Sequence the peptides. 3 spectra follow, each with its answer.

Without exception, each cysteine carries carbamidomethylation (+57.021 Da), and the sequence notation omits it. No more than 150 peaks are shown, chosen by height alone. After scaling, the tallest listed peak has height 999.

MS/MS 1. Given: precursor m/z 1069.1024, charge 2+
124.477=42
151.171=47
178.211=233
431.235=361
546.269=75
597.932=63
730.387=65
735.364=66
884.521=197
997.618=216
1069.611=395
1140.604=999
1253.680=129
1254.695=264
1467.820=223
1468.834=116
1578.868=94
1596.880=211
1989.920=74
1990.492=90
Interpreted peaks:
ion	m/z
y3+	431.235
y4+	546.269
y6+	730.387
b8+	884.521
b9+	997.618
y10+	1140.604
y11+	1253.680
y13+	1467.820
y13+ isotope	1468.834
y14-NH3+	1578.868
Putative peptide: KISNVQTIIPALELAN[Deamidated]QQR
Confidence: 0.90

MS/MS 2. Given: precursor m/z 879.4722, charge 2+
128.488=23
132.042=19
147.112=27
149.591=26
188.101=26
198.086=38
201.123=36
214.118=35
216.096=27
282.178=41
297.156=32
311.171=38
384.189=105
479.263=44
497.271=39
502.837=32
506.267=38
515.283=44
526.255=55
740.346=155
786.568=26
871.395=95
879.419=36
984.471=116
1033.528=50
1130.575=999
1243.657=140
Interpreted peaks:
ion	m/z
y1+	147.112
int NT-CO	188.101
int NT-H2O	198.086
b2+	201.123
int VN	214.118
int NT	216.096
b3-H2O+	282.178
b5-H2O+	497.271
y4+	506.267
b5+	515.283
y9+	1033.528
y10+	1130.575
y11+	1243.657
Putative peptide: LSVNTIPGIEEVN[Deamidated]MIK
Confidence: 0.85

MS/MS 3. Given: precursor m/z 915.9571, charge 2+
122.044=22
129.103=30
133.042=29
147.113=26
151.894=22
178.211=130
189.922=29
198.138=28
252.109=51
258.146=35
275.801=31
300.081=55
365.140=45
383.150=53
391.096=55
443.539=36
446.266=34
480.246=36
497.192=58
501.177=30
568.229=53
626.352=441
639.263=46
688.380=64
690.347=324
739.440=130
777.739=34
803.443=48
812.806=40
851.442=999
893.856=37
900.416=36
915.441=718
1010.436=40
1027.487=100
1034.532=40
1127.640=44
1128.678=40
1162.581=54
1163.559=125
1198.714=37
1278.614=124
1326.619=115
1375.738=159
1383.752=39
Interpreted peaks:
ion	m/z
y1-H2O+	129.103
y1+	147.113
y2-H2O+	258.146
b3-H2O+	365.140
b3+	383.150
y4+	446.266
b4+	497.192
b5+	568.229
y6-CH4SO+	626.352
b6+	639.263
y6+	690.347
y7-CH4SO+	739.440
y7+	803.443
b9-NH3+	1010.436
b9+	1027.487
y10-CH4SO+	1127.640
Putative peptide: MNHNAAFLQLPM[Oxidation]GLEK via the M+1 peak
Confidence: 0.95

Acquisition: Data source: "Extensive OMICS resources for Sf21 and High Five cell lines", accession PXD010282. Organisms in this study: Spodoptera frugiperda and Trichoplusia ni. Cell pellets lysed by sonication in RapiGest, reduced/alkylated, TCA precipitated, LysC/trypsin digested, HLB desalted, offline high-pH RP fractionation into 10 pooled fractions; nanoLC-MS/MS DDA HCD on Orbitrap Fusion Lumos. The digestion used trypsin. Peaks come from MaxQuant's processed lists, in which most multiply charged fragments are given as 1+.